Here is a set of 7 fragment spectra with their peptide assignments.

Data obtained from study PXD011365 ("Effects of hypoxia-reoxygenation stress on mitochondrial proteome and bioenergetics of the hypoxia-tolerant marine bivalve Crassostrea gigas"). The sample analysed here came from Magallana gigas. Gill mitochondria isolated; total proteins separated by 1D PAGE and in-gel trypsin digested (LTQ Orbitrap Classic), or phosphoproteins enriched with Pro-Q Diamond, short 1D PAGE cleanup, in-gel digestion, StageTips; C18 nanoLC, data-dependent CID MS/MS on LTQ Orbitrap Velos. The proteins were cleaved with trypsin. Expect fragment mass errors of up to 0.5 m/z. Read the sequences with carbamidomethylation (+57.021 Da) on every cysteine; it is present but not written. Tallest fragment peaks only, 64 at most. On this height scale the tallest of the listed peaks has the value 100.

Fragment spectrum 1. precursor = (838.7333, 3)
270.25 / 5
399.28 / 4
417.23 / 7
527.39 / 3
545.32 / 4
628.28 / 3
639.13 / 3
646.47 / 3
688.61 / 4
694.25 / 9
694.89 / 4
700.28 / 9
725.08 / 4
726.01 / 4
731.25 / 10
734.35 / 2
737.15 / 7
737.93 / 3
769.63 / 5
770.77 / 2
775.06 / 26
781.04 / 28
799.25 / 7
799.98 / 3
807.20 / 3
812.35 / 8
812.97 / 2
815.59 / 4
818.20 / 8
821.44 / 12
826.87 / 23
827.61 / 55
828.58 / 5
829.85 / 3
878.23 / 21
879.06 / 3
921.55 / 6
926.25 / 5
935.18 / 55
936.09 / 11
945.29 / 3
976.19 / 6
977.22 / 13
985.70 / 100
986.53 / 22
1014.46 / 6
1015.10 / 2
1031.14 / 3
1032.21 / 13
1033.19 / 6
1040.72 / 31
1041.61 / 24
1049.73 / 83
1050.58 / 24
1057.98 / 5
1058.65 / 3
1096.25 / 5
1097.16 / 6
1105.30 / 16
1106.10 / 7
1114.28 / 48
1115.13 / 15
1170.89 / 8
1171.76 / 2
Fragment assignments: y14²⁺ 827.61; y15²⁺ 878.23; y16²⁺ 935.18; y17²⁺ 985.70; y18²⁺ 1049.73; y18³⁺ 700.28; y19²⁺ 1114.28; y20³⁺ 781.04; b4 417.23; b5 545.32; b6 646.47; y18-H2O²⁺ 1040.72; y19-H2O²⁺ 1105.30; b4-H2O 399.28; b6-H2O 628.28; b14-H2O²⁺ 731.25; y20-H2O³⁺ or y20-NH3³⁺ 775.06
Peptide call: SSLEQTNTGGVYEICCTEKPLK, probability 90%
Modifications: only the fixed ones
Monoisotopic mass: 2513.1778 Da
Error: +0.1 ppm
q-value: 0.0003
Stretches of unproven order: G9-K22

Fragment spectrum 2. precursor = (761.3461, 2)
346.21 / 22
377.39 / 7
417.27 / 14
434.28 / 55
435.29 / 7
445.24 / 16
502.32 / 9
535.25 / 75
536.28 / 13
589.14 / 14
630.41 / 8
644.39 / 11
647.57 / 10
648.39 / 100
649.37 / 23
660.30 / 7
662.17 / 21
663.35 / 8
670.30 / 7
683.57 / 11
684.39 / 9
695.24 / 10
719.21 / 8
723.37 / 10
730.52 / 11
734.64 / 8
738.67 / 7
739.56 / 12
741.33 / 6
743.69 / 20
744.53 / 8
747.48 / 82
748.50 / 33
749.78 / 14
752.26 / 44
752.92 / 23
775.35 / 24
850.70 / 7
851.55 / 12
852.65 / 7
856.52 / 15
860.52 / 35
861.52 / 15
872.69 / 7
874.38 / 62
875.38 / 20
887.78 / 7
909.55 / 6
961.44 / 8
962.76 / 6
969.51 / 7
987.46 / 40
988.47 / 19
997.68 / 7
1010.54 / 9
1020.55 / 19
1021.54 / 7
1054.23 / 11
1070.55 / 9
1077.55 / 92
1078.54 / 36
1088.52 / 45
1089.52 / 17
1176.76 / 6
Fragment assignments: y3 377.39; y4 434.28; y5 535.25; y6 648.39; y7 747.48; y8 860.52; y9 1020.55; y10 1077.55; y11 1176.76; y11²⁺ 589.14; b3 346.21; b4 445.24; b6 662.17; b7 775.35; b8 874.38; b9 987.46; b10 1088.52; y6-H2O 630.41; b9-H2O 969.51; b10-H2O 1070.55; a4 or y4-NH3 417.27; p-H2O²⁺ 752.26; y4+i 435.29; y5+i 536.28; y6+i 649.37; b6+i 663.35; y7+i 748.50; y8+i 861.52; b8+i 875.38; b9+i 988.47; y9+i 1021.54; y10+i 1078.54; b10+i 1089.52
Peptide call: DDDVGCIVLTGSDR, probability 99%
Modifications: only the fixed ones
Monoisotopic mass: 1520.6777 Da
Error: -0.0 ppm
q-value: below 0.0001
Protein match: Enoyl-CoA hydratase, mitochondrial (A0A8W8ICD2)
Protein's organism: Magallana gigas
Stretches of unproven order: S12-R14

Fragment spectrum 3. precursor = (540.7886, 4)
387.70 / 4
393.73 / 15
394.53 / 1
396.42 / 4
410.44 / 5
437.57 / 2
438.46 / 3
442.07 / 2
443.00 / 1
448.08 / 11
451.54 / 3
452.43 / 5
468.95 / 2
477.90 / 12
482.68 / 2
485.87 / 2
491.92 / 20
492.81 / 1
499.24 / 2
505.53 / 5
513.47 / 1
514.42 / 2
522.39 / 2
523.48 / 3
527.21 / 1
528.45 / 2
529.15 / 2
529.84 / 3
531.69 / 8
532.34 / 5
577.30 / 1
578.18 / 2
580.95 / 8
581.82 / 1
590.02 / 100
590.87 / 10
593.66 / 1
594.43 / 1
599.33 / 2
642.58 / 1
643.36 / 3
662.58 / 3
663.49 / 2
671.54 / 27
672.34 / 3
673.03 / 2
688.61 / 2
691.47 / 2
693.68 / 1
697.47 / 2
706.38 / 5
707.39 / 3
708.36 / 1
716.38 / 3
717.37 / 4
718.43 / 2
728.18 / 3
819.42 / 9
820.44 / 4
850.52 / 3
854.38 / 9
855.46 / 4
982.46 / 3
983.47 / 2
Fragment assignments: y11²⁺ 590.02; y11³⁺ 393.73; y12²⁺ 671.54; y12³⁺ 448.08; y13²⁺ 728.18; b6 706.38; b7 819.42; b8 982.46; b8²⁺ 491.92; b6+i 707.39; b7+i 820.44; b8+i 983.47
Peptide call: KLGYDELYPGHIPTSTLQK, probability 90%
Modifications: none
Monoisotopic mass: 2159.1263 Da
Error: -0.5 ppm
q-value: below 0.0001
Stretches of unproven order: K1-E6, P9-K19

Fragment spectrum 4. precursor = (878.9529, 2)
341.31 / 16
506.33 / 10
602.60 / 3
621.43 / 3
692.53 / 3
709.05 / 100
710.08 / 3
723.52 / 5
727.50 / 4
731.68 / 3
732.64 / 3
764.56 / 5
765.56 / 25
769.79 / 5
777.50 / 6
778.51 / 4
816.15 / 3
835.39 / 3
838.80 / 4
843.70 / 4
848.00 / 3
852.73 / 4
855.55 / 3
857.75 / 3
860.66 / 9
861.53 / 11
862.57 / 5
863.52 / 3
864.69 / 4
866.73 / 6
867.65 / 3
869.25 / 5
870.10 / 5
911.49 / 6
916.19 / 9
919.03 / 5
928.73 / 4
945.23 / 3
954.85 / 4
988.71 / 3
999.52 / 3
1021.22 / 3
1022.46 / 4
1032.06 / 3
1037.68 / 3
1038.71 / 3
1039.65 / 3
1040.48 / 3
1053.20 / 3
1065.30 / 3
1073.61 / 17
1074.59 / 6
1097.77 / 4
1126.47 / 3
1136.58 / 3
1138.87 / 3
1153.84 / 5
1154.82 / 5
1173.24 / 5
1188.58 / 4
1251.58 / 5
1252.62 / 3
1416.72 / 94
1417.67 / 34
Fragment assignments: y4 506.33; y5 621.43; y6 692.53; y10 1073.61; y11 1188.58; y13 1416.72; y13²⁺ 709.05; y14²⁺ 765.56; b3 341.31; b11 1136.58; b12 1251.58; y10+i 1074.59; b12+i 1252.62; y13+i 1417.67
Peptide call: NLIPMDPNGLADPYVK, probability 99%
Modifications: none
Monoisotopic mass: 1755.8866 Da
Error: +2.7 ppm
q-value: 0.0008
Stretches of unproven order: N1-L2, P4-M5, P7-L10, P13-K16

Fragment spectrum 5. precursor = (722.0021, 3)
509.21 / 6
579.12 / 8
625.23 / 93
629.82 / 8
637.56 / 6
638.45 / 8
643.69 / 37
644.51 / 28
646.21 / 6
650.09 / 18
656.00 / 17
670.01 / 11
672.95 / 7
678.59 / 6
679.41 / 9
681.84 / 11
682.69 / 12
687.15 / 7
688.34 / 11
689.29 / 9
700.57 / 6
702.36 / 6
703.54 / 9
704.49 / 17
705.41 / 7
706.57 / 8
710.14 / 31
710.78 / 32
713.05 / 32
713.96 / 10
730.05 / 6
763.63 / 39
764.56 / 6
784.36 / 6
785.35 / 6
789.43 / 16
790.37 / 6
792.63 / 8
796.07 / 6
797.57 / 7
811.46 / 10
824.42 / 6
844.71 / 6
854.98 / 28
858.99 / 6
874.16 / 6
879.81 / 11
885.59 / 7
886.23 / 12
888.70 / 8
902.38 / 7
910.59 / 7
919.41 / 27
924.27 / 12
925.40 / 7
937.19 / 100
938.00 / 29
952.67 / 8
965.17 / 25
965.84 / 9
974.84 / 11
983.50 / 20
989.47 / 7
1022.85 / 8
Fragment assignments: y6 688.34; y7 789.43; y8 902.38; y9 989.47; y12²⁺ 638.45; y13²⁺ 681.84; y14²⁺ 763.63; y17²⁺ 937.19; y17³⁺ 625.23; b6-H2O 784.36; b12-H2O²⁺ or y18³⁺ 679.41; y16²⁺ or b16-H2O²⁺ 888.70; y7+i 790.37
Peptide call: QYPSYYSSQASITPYGSHK, probability 99%
Modifications: none
Monoisotopic mass: 2162.9909 Da
Error: -3.0 ppm
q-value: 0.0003
Protein match: Uncharacterized protein (CGI_10022757, K1QMR1)
Protein's organism: Magallana gigas
Stretches of unproven order: Q1-Y2, P3-Y5, S8-A10, P14-K19

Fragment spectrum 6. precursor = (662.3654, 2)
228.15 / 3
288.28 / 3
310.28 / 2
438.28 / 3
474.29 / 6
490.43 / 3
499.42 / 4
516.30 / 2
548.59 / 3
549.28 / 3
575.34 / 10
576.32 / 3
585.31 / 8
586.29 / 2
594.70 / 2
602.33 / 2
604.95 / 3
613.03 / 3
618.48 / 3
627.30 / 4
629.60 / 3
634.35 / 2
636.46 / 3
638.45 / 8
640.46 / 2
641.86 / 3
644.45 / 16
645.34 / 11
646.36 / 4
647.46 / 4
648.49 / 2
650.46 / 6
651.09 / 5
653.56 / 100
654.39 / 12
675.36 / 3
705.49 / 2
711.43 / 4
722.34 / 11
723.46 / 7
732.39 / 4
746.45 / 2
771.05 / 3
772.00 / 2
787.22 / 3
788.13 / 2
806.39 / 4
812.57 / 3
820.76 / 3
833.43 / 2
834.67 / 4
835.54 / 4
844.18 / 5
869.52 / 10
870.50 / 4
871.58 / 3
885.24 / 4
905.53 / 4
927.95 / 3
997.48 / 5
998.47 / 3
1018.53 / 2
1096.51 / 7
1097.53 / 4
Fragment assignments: y2 288.28; y3 474.29; y4 575.34; y5 722.34; y6 869.52; y7 997.48; y8 1096.51; b2 228.15; b5 602.33; b4-NH3 438.28; b5-NH3 585.31; b6-NH3 732.39; b7-NH3 833.43; b8-H2O 1018.53; p-H2O²⁺ 653.56; y4+i 576.32; b5-NH3+i 586.29; y5+i 723.46; y6+i 870.50; y7+i 998.47; y8+i 1097.53
Peptide call: QVVQFFTWLR, probability 99%
Modifications: none
Monoisotopic mass: 1322.7135 Da
Error: +2.0 ppm
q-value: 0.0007
Stretches of unproven order: Q1-V2, L9-R10

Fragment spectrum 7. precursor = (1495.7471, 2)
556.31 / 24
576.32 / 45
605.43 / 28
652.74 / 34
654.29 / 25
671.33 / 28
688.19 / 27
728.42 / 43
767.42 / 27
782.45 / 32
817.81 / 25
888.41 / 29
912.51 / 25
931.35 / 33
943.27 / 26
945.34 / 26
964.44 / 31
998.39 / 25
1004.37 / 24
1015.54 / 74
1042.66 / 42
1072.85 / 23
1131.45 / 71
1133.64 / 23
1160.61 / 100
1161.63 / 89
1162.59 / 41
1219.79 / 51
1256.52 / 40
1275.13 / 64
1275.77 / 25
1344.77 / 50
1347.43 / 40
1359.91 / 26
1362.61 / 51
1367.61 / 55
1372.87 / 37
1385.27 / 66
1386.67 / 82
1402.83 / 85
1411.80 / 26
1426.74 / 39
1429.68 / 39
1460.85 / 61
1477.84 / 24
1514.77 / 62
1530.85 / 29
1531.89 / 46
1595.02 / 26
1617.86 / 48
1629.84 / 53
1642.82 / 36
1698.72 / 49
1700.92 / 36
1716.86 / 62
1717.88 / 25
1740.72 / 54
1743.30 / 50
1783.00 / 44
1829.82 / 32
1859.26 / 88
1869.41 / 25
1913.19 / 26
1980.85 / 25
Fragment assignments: y5 605.43; y7 817.81; y8 931.35; y12 1402.83; y13 1530.85; y14 1629.84; y15 1743.30; y20²⁺ 1160.61; b6 671.33; b10 1133.64; b13 1460.85; b15 1716.86; b16 1829.82; b6-NH3 654.29; b9-NH3 1015.54; b12-NH3 1344.77; b17-H2O 1913.19; a9 1004.37; b15+i 1717.88
Peptide call: VAENEQPTYTDLVQQLTENLVTDLEK, probability 90%
Modifications: none
Monoisotopic mass: 2989.4768 Da
Error: +1.0 ppm
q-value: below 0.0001
Stretches of unproven order: V1-Q6, P7-T10, T17-E18, L20-V21, T22-K26